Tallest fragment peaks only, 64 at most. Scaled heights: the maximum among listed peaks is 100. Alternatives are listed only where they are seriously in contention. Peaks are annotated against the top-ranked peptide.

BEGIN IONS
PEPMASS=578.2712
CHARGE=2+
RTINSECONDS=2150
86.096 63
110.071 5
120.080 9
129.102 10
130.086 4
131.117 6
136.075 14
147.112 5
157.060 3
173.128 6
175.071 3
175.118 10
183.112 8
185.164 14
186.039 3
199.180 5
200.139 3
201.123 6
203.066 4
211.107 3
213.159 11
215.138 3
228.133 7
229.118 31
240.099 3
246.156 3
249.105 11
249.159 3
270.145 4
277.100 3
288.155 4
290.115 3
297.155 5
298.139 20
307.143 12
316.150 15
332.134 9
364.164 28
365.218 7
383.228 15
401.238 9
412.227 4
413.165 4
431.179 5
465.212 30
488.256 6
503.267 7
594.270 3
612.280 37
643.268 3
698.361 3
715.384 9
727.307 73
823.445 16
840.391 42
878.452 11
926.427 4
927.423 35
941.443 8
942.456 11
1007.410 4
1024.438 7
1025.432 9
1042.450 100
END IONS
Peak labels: 147.112 [y1]; 307.143 [y2]; 364.164 [y3]; 465.212 [y4]; 612.280 [y5]; 727.307 [y6]; 840.391 [y7]; 927.423 [y8]; 1042.450 [y9]; 229.118 [b2]; 316.150 [b3]; 129.102 [y1-H2O]; 130.086 [y1-NH3]; 290.115 [y2-NH3]; 594.270 [y5-H2O]; 1024.438 [y9-H2O]; 1025.432 [y9-NH3]; 211.107 [b2-H2O]; 298.139 [b3-H2O]; 201.123 [a2]; 288.155 [a3]; 175.071 [internal N[Deamidated]S-CO]; 203.066 [internal N[Deamidated]S]; 431.179 [internal N[Deamidated]SLD]; 86.096 [immonium L/I]; 120.080 [immonium F]
Proposed peptide: LN[Deamidated]SLDFTGC[Carbamidomethyl]K, 50%; else LN[Deamidated]SIDFTGC[Carbamidomethyl]K, 50%
Measured neutral mass: 1154.528 Da

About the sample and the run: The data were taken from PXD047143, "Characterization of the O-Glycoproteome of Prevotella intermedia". Sample origin: Prevotella intermedia ATCC 25611 = DSM 20706. The sample: strain: ATCC 25611. The peptides result from digestion with trypsin. The instrument in this experiment was Orbitrap Fusion Lumos.